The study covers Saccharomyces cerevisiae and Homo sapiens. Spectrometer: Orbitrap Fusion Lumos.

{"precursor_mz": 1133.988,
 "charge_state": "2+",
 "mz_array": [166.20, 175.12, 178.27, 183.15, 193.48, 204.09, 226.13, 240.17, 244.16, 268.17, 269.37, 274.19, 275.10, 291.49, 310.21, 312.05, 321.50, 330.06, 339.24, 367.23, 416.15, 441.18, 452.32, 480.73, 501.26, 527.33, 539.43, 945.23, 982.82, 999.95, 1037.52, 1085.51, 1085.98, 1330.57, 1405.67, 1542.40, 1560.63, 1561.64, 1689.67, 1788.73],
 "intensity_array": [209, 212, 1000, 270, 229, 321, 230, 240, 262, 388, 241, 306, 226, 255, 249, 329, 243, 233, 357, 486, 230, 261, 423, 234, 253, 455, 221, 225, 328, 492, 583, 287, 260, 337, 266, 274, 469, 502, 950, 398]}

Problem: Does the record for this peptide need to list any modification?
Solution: Yes, the peptide has phosphorylation on S18.

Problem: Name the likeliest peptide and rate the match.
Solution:
- IGPLVEDDSDEDQNDAIS(ph)VR (0.99)

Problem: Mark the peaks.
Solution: 1689.67 -> y15-H3PO4, 1561.64 -> y14-H3PO4 13C, 999.95 -> y18-H3PO4²⁺, 367.23 -> int(GPLV), 1560.63 -> y14-H3PO4, 527.33 -> y5-H3PO4, 1788.73 -> y16-H3PO4, 268.17 -> b3, 1330.57 -> y12-H3PO4, 274.19 -> y2, 441.18 -> y3, 310.21 -> int(PLV), 240.17 -> a3, 175.12 -> y1